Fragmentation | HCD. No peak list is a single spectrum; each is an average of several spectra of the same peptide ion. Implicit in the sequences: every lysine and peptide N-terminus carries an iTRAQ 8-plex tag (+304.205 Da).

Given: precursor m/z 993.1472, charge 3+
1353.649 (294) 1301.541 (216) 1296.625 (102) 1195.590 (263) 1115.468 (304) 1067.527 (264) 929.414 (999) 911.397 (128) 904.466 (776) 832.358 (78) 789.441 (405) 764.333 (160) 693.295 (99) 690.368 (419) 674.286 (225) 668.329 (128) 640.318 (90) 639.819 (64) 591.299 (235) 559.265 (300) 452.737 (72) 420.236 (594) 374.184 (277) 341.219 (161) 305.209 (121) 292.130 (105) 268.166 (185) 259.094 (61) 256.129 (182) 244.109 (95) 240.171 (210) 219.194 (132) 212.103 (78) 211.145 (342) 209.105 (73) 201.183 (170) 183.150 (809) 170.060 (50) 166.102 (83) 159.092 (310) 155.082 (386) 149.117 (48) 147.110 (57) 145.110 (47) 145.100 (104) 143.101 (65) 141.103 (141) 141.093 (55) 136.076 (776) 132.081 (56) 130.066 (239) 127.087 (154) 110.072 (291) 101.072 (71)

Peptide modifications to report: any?
Yes, it bears deamidation on N1 and deamidation on N20.

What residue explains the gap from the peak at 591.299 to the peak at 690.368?
The step is 99.069; valine (V) has residue mass 99.068 and matches it.

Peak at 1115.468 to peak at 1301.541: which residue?
Gap of 186.073 observed, consistent with residue mass 186.079 for tryptophan (W).

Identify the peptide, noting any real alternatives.
#1 N(+0.98)GNVVDYQTGPIIWGEPGTN(+0.98)GQHAF (confidence 98%)

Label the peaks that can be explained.
374.184 (y3) | 559.265 (y5) | 674.286 (y6) | 832.358 (y8) | 929.414 (y9) | 1115.468 (y11) | 1301.541 (y12) | 420.236 (b1) | 591.299 (b3) | 690.368 (b4) | 789.441 (b5) | 904.466 (b6) | 1067.527 (b7) | 1195.590 (b8) | 1296.625 (b9) | 1353.649 (b10) | 911.397 (y9-H2O) | 127.087 (internal GP-CO) | 155.082 (internal GP) | 183.150 (internal PI-CO) | 209.105 (internal HA) | 211.145 (internal PI) | 244.109 (internal WG) | 256.129 (internal TGP) | 268.166 (internal GPI) | 292.130 (internal YQ) | 101.072 (imm. Q) | 110.072 (imm. H) | 136.076 (imm. Y) | 159.092 (imm. W) | 305.209 (whole tag)

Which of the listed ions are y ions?
y3, y5, y6, y8, y9, y11 and y12.

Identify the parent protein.
Glucose-6-phosphate isomerase (pgi, P0A6T1), residues 364 to 388.

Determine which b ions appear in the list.
b1, b3, b4, b5, b6, b7, b8, b9 and b10.